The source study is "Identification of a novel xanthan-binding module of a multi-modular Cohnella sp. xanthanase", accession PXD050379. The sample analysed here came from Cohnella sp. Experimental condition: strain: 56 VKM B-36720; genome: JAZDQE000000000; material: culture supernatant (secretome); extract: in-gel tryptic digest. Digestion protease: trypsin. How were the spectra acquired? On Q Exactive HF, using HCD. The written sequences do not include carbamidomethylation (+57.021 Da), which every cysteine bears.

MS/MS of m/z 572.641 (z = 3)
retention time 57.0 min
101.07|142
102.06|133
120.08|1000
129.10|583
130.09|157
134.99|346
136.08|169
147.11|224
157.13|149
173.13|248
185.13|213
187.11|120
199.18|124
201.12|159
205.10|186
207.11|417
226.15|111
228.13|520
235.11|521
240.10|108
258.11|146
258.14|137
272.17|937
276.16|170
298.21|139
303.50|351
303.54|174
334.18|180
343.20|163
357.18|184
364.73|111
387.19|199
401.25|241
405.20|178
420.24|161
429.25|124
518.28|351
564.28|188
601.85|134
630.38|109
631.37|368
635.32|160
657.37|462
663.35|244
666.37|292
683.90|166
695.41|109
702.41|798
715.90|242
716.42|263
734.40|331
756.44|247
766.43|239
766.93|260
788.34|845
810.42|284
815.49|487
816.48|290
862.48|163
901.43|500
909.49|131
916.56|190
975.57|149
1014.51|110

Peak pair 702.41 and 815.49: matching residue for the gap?
Peak-to-peak difference 113.08; matches leucine or isoleucine (L/I), residue mass 113.08.

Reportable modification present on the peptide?
Modifications to report: none.

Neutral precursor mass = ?
It is 1714.901 Da, since (m/z − 1.00728) × 3 gives that value.

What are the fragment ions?
imm E: 102.06
y1-H2O+: 129.10
y1-NH3+: 130.09
y1+: 147.11
y2-H2O+: 258.14
y2+: 276.16
internal-ILA: 298.21
b3+: 343.20
y3-H2O+: 387.19
y3+: 405.20
y4+: 518.28
y5+: 631.37
y6+: 702.41
b7+: 788.34
y7+: 815.49
b8+: 901.43
b9+: 1014.51

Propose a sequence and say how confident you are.
1. KDVSNEDILALLEEK [near certain]
Looks chimeric with: SFVFYLDPR, charge 2, m/z 572.30; its peaks: b2+ 235.11, y2+ 272.17, b3+ 334.18, y5+ 663.35, y6+ 810.42, y7+ 909.49